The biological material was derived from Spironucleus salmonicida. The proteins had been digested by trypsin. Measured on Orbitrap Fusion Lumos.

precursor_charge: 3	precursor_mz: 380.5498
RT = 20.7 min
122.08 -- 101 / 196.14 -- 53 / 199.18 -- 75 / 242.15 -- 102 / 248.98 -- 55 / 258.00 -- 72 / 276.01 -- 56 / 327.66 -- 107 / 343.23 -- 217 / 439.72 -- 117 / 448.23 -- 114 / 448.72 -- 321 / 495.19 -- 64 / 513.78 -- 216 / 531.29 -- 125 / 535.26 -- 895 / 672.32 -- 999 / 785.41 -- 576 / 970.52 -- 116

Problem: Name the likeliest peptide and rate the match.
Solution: ILQIHSAAMR
Certainty: high, 99%

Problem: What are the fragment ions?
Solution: 448.23 = y4, 535.26 = y5, 672.32 = y6, 785.41 = y7, 513.78 = y9++, 327.66 = y6-H2O++, 448.72 = y8-NH3++, 199.18 = a2, 242.15 = internal LQ

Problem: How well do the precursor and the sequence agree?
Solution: That is an error of -0.5 ppm, since the calculated m/z is 380.5500.